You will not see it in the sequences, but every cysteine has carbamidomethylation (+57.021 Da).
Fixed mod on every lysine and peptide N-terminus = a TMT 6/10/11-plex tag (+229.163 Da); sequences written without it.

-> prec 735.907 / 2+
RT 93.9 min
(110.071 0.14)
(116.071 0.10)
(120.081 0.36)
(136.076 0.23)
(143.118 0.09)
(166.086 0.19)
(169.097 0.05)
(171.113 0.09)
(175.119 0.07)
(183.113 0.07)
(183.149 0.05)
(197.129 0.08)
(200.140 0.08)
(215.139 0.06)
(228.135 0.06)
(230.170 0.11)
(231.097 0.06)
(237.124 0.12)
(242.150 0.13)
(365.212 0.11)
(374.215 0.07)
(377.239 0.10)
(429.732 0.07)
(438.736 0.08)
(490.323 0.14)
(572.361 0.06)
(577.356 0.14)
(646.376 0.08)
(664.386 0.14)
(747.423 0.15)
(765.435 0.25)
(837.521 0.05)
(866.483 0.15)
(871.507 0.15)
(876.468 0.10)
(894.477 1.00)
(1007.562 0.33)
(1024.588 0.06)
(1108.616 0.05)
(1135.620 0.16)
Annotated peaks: {"y1 +F": 166.086, "y2 +A": 237.124, "b1 +F": 377.239, "b2 +L": 490.323, "b3 +S": 577.356, "b4 +S": 664.386, "b5 +T": 765.435, "b6 +E": 894.477, "b7 +L": 1007.562, "b8 +Q": 1135.620, "b4-H2O": 646.376, "b5-H2O": 747.423, "b6-H2O": 876.468, "a6": 866.483, "internal VA-CO": 143.118, "internal VA": 171.113, "internal QV-CO": 200.140, "internal QV": 228.135, "internal TE": 231.097, "internal LQ": 242.150, "F immonium": 120.081, "cleaved tag": 230.170}
ID: FLSSTELQVAF (99%)
Modified residues: only the fixed ones | Elemental formula: C66[13C]4H108N13[15N]O20 | Bonds covered: 10 of 10 | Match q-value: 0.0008 | Order not fixed by the main ion series: none

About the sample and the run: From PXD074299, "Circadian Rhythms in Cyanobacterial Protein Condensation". The sample was sourced from Synechococcus elongatus PCC 7942 = FACHB-805. The study asks how the circadian clock controls glycogen metabolism in the cyanobacterium Synechococcus elongatus PCC 7942, focusing on rhythmic condensation of glycogen synthase GlgA. Cells collected at dawn and dusk were separated into insoluble pellet and soluble supernatant fractions, and their proteomes were compared by TMT-labelled quantitative proteomics. Sample conditions: strain: PCC 7942; time: dawn; extract: insoluble pellet fraction. Peptides were produced with trypsin as the protease. Precursors were fragmented using HCD; instrument: Orbitrap Fusion Lumos.